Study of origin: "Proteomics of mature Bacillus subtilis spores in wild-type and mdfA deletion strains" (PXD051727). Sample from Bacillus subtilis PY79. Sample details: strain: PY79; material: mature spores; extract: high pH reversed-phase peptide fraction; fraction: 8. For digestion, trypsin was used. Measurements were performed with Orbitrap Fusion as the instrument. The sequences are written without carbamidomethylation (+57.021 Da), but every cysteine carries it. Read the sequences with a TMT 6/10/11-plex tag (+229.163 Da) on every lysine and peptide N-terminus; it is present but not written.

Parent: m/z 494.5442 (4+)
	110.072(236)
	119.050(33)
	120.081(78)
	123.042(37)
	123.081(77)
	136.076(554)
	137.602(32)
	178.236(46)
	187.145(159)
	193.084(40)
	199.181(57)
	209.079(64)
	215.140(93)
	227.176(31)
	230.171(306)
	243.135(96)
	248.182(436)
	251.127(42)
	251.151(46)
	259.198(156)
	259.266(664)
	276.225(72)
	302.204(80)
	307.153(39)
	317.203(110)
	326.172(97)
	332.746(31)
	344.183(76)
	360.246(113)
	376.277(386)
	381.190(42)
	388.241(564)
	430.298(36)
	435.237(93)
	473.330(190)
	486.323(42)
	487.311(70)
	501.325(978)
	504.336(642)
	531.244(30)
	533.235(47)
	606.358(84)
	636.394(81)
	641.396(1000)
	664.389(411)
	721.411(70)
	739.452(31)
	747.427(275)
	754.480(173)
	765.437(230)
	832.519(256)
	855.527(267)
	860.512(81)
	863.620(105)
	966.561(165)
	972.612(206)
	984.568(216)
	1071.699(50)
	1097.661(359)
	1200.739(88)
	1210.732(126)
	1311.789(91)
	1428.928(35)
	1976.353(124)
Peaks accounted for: 376.277 is y1 +K, 504.336 is y2 +Q, 641.396 is y3 +H, 754.480 is y4 +L, 855.527 is y5 +T, 984.568 is y6 +E, 1097.661 is y7 +L, 1210.732 is y8 +L, 1311.789 is y9 +T, 317.203 is b1 +S, 388.241 is b2 +A, 501.325 is b3 +L, 664.389 is b4 +Y, 765.437 is b5 +T, 486.323 is y2-H2O, 487.311 is y2-NH3, 966.561 is y6-H2O, 747.427 is b5-H2O, 860.512 is b6-H2O, 360.246 is a2, 473.330 is a3, 636.394 is a4, 187.145 is internal-TL-CO, 199.181 is internal-LL-CO, 215.140 is internal-TL, 227.176 is internal-LL, 243.135 is internal-LE, 251.151 is internal-LH, 326.172 is internal-LET-H2O, 344.183 is internal-LET, 110.072 is imm(H), 136.076 is imm(Y), 230.171 is whole tag
ID: SALYTLLETLHQK
Match confidence: firm
Modified residues: only the fixed ones | Molecular formula: C85[13C]8H153N19[15N]2O25 | Monoisotopic mass: 1974.1556 Da | Error: -4.0 ppm | Matched intensity: 72% | Bonds covered: 12 of 12 | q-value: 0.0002 | From protein: Organic hydroperoxide resistance transcriptional regulator (ohrR, O34777) | Taxon: Bacillus subtilis | Neutral mass: 1974.148 Da | Order taken from the database: none